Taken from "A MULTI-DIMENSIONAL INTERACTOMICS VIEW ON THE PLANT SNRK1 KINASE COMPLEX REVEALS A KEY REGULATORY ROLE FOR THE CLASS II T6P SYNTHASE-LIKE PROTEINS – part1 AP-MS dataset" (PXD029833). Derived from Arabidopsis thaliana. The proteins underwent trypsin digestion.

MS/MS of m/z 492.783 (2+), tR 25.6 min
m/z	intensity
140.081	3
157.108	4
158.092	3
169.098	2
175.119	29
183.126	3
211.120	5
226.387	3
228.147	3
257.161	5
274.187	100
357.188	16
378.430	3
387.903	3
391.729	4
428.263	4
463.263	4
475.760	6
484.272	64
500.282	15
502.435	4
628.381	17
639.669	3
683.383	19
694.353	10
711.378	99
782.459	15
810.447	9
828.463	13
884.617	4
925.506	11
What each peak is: 274.187 (y2), 711.378 (b6), 484.272 (p-NH3^2), 175.119 (y1), 683.383 (a6), 628.381 (y5), 357.188 (b3), 500.282 (y4), 828.463 (y7), 694.353 (b6-NH3), 810.447 (b7), 257.161 (y2-NH3), 211.120 (b2-NH3), 157.108 (y1-H2O), 228.147 (b2), 158.092 (y1-NH3)
Possible sequences:
- RAEKPEVR 99%
Modifications: none | Elemental formula: C41H73N15O13 | Monoisotopic mass: 983.5512 Da | Matched intensity: 85% | Order not shown by the fragments: P5-E6